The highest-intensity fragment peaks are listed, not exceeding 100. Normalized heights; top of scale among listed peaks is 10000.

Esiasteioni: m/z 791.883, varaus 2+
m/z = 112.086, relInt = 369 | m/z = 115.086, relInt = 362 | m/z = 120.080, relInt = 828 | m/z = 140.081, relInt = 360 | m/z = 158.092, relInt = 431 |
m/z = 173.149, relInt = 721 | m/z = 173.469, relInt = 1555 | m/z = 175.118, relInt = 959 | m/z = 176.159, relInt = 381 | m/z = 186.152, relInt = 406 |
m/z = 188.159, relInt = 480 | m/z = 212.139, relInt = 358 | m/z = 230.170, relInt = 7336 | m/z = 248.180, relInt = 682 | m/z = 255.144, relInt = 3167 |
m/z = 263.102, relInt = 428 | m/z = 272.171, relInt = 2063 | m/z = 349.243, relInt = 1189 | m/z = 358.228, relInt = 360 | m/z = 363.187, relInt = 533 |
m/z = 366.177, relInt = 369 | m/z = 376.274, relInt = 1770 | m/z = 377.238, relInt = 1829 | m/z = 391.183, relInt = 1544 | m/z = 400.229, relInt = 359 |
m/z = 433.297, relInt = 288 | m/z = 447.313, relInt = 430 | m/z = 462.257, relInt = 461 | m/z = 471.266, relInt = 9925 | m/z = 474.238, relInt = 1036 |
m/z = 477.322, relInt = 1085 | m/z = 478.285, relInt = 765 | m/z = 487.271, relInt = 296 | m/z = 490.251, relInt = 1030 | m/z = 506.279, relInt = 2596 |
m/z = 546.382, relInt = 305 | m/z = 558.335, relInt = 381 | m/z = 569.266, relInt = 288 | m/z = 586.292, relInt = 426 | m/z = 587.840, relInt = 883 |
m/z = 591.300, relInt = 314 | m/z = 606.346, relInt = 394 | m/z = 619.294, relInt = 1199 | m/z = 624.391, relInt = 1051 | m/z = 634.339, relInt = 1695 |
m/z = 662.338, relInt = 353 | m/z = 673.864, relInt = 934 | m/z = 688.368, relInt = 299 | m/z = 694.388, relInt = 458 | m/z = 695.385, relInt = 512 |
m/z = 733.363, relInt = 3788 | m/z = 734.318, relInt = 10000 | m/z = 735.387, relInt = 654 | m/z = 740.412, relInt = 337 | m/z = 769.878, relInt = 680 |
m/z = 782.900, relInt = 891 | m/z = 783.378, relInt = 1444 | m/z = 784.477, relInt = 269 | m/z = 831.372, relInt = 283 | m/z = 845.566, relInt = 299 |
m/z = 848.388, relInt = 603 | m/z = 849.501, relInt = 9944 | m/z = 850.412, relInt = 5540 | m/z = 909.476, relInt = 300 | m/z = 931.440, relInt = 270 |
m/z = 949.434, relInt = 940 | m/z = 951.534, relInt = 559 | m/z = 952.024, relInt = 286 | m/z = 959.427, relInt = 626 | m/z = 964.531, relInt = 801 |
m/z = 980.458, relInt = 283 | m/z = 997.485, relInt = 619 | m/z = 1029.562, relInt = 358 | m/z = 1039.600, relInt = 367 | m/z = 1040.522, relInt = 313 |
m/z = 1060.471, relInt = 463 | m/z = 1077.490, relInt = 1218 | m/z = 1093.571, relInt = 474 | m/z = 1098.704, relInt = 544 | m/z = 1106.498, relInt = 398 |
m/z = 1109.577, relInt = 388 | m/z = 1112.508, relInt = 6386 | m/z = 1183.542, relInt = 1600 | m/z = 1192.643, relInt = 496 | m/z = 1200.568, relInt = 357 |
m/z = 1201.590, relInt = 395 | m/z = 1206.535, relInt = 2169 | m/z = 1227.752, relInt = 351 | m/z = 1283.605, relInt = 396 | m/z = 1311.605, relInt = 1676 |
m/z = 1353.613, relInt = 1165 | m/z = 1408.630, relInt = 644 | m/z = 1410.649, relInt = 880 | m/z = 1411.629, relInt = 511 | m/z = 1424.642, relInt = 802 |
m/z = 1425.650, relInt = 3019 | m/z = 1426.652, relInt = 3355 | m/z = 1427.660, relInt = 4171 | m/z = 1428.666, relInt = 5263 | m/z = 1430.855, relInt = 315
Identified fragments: 471.266 (y4+); 230.170 (tag ion); 1112.508 (b7+); 850.412 (b5+); 733.363 (y6+); 255.144 (y2-NH3+); 506.279 (b2+); 1206.535 (y10+); 272.171 (y2+); 377.238 (b1+); 634.339 (b3+); 1311.605 (b9+); 1183.542 (b8+); 783.378 (precursor-NH3++); 1077.490 (y9+); 349.243 (a1+); 175.118 (y1+); 949.434 (y8+); 120.080 (F immonium); 478.285 (a2+); 735.387 (b4+); 997.485 (b6+); 848.388 (y7+); 1060.471 (y9-NH3+); 158.092 (y1-NH3+); 263.102 (internal DF); 586.292 (y5+); 1283.605 (a9+); 606.346 (a3+); 112.086 (R-NH3 immonium); 400.229 (y3+); 569.266 (y5-NH3+); 980.458 (b6-NH3+)
Ranked matches:
1. [+229.1629]-FEQTDFDAQPR | confident, 99%
Formula: C67[13C]4H104N17[15N]O23; Monoisotopic mass: 1581.7626 Da; Matched intensity: 47%; Backbone bonds with an ion: 10 of 10; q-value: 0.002; Source protein: NADH-ubiquinone oxidoreductase-like protein (CTHT_0026400, G0S6J1); Measured neutral mass: 1581.751 Da

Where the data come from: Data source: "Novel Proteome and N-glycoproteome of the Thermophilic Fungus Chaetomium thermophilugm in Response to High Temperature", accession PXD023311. Taxon: Thermochaetoides thermophila. Digest: trypsin. For these measurements the instrument was Q Exactive Plus and fragmentation was done by HCD.